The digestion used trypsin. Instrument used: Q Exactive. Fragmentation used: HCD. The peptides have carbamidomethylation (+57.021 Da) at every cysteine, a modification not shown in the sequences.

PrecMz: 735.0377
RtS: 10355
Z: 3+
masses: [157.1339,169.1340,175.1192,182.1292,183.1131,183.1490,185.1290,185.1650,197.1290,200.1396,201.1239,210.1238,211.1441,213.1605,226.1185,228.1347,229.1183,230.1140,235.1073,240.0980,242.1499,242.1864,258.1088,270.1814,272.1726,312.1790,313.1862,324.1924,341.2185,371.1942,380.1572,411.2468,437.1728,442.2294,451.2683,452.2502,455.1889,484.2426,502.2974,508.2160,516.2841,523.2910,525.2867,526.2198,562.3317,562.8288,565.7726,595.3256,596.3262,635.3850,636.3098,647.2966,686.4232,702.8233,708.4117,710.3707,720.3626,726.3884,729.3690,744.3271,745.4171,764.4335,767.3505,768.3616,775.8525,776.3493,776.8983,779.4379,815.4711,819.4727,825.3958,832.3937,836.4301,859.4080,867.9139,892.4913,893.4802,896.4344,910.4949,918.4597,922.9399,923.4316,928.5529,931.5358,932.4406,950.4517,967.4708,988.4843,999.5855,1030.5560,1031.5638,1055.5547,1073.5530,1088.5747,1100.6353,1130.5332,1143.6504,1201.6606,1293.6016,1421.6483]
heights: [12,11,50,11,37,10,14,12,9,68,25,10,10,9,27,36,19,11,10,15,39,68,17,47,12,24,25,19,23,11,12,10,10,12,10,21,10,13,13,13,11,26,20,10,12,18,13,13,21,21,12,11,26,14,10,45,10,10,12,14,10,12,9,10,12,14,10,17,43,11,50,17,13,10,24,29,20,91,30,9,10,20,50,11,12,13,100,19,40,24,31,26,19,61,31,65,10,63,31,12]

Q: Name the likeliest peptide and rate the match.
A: QVLQALEQYYAADNANVHR - 0.99

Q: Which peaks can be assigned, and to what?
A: y9+ (967.4708) | y8+ (896.4344) | a2+ (200.1396) | y10+ (1130.5332) | y7+ (825.3958) | y1+ (175.1192) | y6+ (710.3707) | int(LQ) (242.1499) | b2+ (228.1347) | y11+ (1293.6016) | b8+ (910.4949) | b8-H2O+ (892.4913) | b5-NH3+ (523.2910) | b9-H2O+ (1055.5547) | int(LQA) (313.1862) | y15++ (867.9139) | y2+ (312.1790) | b3+ (341.2185) | y5+ (596.3262) | b4-NH3+ (452.2502) | b6-H2O+ (635.3850) | y16-NH3++ (923.4316) | b8-NH3+ (893.4802) | y4+ (525.2867) | b9+ (1073.5530) | y17++ (988.4843) | b3-NH3+ (324.1924) | int(EQ) (258.1088) | y14++ (832.3937) | int(EQ-H2O) (240.0980) | y13++ isotope (776.3493) | int(AL) (185.1290) | y12-NH3++ (702.8233) | y10++ (565.7726) | y9-NH3+ (950.4517) | y9++ (484.2426) | int(QALE) (442.2294) | int(AL-CO) (157.1339) | y13++ (775.8525) | y12+ (1421.6483) | int(VL-CO) (185.1650) | b7-H2O+ (764.4335) | int(EQ-CO) (230.1140) | y11++ (647.2966) | int(LEQ) (371.1942) | y15-NH3++ (859.4080) | b2-H2O+ (210.1238) | y16-H2O++ (922.9399) | y3+ (411.2468) | int(YA) (235.1073) | b4-H2O+ (451.2683) | int(VL) (213.1605)